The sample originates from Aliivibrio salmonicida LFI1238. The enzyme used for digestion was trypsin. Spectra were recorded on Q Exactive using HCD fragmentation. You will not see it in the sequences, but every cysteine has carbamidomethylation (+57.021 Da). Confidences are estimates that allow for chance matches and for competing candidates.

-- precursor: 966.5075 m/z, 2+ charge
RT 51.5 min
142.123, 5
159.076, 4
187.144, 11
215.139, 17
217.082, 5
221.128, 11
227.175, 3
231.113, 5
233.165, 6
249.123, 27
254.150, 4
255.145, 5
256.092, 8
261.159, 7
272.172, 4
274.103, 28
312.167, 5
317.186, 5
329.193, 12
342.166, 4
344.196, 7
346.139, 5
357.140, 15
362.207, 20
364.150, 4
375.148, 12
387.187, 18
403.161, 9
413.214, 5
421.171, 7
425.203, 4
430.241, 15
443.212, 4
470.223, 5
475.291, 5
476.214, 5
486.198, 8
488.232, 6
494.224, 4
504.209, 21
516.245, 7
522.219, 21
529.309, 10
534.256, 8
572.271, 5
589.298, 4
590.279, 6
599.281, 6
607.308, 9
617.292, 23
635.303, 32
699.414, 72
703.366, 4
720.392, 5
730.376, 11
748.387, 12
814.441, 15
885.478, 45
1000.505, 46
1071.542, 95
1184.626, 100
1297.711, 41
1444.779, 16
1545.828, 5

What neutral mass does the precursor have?
Using (m/z − 1.00728) × 2, the mass is 1931.000 Da.

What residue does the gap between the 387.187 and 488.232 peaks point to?
The match is threonine (T): gap 101.045, residue mass 101.048.

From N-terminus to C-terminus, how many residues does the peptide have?
The peptide is 19 residues long.

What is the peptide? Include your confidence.
ITGDTFIIADADGLVTGPR (prob. 99%)

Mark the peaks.
1184.626 (y12) | 1071.542 (y11) | 699.414 (y7) | 1000.505 (y10) | 885.478 (y9) | 1297.711 (y13) | 635.303 (b6) | 274.103 (int(TGD)) | 249.123 (int(TF)) | 617.292 (b6-H2O) | 362.207 (int(TFI)) | 387.187 (b4) | 215.139 (b2) | 1444.779 (y14) | 430.241 (y4) | 814.441 (y8) | 329.193 (y3) | 748.387 (b7) | 375.148 (int(TGDT)) | 187.144 (a2) | 730.376 (b7-H2O) | 221.128 (int(TF-CO)) | 529.309 (y5) | 607.308 (a6) | 256.092 (int(TGD-H2O)) | 261.159 (int(FI)) | 421.171 (int(GDTF)) | 344.196 (int(TFI-H2O)) | 233.165 (int(FI-CO)) | 488.232 (b5) | 413.214 (y4-NH3) | 217.082 (int(DT)) | 1545.828 (y15) | 475.291 (int(TFII)) | 470.223 (b5-H2O) | 312.167 (y3-NH3) | 346.139 (int(DTF-H2O)) | 231.113 (int(TF-H2O)) | 255.145 (y2-NH3) | 720.392 (a7) | 272.172 (y2) | 364.150 (int(DTF)) | 254.150 (b3-H2O) | 159.076 (int(TG)) | 227.175 (int(II))

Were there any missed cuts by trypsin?
None present.

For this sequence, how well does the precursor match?
The m/z should be 966.5073 in theory, so the error is +0.2 ppm.